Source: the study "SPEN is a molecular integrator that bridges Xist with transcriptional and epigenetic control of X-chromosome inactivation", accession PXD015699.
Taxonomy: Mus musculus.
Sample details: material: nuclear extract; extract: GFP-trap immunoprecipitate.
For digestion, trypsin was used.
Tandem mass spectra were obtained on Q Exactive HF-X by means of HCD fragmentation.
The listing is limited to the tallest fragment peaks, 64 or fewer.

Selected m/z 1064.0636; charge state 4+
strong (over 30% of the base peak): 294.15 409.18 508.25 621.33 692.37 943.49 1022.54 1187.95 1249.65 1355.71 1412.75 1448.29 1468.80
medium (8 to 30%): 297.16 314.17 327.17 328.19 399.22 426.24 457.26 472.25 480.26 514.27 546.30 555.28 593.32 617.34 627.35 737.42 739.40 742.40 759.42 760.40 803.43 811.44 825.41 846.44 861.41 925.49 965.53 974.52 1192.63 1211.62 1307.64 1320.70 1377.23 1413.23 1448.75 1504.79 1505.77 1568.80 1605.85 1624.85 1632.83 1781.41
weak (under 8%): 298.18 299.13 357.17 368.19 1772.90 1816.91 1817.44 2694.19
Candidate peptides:
- GHVDVLAPTVQELAALEKEAQTSFLHLGYLPNQLFRTF (confidence 90%)
Modifications: none | Elemental formula: C196H302N50O56 | Explained intensity: 55% | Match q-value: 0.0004 | From protein: ATP-dependent RNA helicase DDX1 (Ddx1, Q91VR5) | Position in protein: 703-740 | Species: Mus musculus | Measured neutral mass: 4252.225 Da | Order taken from the database: G1-V3, P8-V10, E12-L25, G28-L30, Q33-F38
Fragment matches: {"y11": 1355.71, "y8": 1022.54, "b7": 692.37, "b5": 508.25, "b3": 294.15, "b4": 409.18, "b6": 621.33, "y31+++": 1187.95, "y12": 1468.80, "b14-H2O": 1412.75, "y35+++": 1320.70, "y32+++": 1211.62, "y13": 1605.85, "a5": 480.26, "y31++": 1781.41, "y6": 811.44, "y7": 925.49, "y28++": 1632.83, "DVL internal": 328.19, "y13++": 803.43, "b15-H2O++": 742.40, "PTVQE internal": 555.28, "DVLA internal": 399.22, "y27++": 1568.80, "VDV internal": 314.17, "PTVQ internal": 426.24, "VQE internal": 357.17, "y31-NH3++": 1772.90, "PTV internal": 298.18}